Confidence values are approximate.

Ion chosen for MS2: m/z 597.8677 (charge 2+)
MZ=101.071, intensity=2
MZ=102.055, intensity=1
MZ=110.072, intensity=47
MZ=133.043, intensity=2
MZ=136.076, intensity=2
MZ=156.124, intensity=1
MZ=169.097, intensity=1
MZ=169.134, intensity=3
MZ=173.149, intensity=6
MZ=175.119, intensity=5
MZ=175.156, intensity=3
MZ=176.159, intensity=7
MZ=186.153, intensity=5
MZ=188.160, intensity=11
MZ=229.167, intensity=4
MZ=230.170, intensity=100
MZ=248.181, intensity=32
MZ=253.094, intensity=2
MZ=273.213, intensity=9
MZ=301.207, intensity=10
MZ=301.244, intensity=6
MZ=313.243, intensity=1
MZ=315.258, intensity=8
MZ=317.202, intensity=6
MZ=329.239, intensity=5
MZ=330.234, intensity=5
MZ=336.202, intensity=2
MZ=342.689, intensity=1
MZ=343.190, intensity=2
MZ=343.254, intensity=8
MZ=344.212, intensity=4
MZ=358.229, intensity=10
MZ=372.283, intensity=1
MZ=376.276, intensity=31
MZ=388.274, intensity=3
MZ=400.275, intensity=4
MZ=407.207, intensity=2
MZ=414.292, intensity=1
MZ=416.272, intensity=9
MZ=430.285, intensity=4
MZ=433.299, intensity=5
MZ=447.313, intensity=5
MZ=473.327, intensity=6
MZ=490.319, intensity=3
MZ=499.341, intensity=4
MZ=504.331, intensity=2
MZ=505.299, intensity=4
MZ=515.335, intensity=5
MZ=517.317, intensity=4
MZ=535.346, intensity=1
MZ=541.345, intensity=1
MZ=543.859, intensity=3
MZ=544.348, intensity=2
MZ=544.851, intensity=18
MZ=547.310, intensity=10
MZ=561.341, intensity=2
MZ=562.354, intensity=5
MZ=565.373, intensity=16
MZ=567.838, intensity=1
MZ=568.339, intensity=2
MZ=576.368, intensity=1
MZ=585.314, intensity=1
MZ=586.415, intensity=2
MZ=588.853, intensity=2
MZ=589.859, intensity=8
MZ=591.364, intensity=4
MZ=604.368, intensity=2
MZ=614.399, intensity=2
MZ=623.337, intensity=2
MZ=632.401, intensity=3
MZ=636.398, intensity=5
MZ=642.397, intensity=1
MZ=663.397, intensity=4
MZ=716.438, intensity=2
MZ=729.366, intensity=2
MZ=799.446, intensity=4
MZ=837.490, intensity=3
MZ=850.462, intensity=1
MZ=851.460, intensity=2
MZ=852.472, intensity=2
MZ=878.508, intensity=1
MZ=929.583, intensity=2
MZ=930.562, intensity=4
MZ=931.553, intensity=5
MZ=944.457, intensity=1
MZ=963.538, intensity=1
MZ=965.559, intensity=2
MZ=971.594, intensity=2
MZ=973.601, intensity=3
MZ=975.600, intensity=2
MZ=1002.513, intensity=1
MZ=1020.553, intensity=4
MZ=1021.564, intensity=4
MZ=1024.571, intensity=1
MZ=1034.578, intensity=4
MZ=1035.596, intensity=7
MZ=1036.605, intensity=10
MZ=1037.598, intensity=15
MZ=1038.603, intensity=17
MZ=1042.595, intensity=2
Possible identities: {"[TMT6plex]-QFVTGGK[TMT6plex]": 0.90}
Mods: a TMT 6/10/11-plex tag on the N-terminus and a TMT 6/10/11-plex tag on K7; Chemical formula: C49[13C]8H93N11[15N]2O14; Precursor mass error: +2.9 ppm; Bond coverage: 6 of 6; Observed mass: 1193.721 Da
Peak assignments: 230.17 cleaved tag, 376.28 y1, 358.23 b1, 416.27 y2-NH3, 330.23 a1, 433.30 y2, 591.36 y4, 505.30 b2, 490.32 y3, 604.37 b3, 588.85 precursor-H2O(2+), 101.07 imm. Q, 576.37 a3

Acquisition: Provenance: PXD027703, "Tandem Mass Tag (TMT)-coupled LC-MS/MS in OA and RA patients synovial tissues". Sample: Homo sapiens. Synovial tissue lysed in SDT buffer (SDS, Tris, DTT), trypsin digestion, TMT labelling, high pH reversed-phase fractionation into fractions, LC-MS/MS on Q Exactive. Experimental condition: run type: fraction series; material: synovial tissue; mixed groups: rheumatoid arthritis pools and osteoarthritis pools; extract: high pH reversed-phase peptide fraction. Digestion was done with trypsin. MS/MS on Q Exactive, fragmentation by HCD.